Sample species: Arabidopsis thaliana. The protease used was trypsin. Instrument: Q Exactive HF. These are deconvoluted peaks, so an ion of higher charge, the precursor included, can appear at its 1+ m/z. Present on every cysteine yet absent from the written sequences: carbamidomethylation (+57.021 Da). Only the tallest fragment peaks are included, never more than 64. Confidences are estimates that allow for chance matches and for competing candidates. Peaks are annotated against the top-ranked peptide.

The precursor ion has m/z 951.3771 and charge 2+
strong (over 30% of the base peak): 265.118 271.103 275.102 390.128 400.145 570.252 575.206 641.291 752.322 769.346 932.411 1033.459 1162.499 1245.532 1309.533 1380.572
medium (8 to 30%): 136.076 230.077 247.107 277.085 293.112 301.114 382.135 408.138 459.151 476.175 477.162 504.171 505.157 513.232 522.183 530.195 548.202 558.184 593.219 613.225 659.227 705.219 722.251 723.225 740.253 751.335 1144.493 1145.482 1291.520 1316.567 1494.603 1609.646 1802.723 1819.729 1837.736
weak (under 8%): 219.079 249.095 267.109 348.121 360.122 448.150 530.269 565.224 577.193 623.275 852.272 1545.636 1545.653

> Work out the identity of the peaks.
y(2) 271.103
y(3) 400.145
y(4) 513.232
y(5) 570.252
y(6) 641.291
y(7) 769.346
y(8) 932.411
y(9) 1033.459
y(10) 1162.499
y(11) 1309.533
y(12) 1380.572
y(13) 1494.603
y(14) 1609.646
b(2) 293.112
b(3) 408.138
b(4) 522.183
b(5) 593.219
b(6) 740.253
y(3)-H2O 382.135
y(6)-H2O 623.275
y(7)-H2O 751.335
y(7)-NH3 752.322
y(10)-H2O 1144.493
y(10)-NH3 1145.482
y(11)-CH4SO 1245.532
y(11)-H2O 1291.520
y(12)-CH4SO 1316.567
y(14)-CH4SO 1545.636
b(2)-H2O 275.102
b(3)-H2O 390.128
b(4)-H2O 504.171
b(4)-NH3 505.157
b(5)-H2O 575.206
b(6)-H2O 722.251
b(6)-NH3 723.225
b(7)-NH3 852.272
a(2) 265.118
a(5) 565.224
internal-AM(ox) 219.079
internal-DN 230.077
internal-EH 267.109
internal-M(ox)E 277.085
internal-DNA 301.114
internal-AM(ox)E 348.121
internal-DNAM(ox) 448.150
imm(Y) 136.076

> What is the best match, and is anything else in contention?
EYDNAM(ox)ETYQAGLEHD
Assignment confidence: almost certain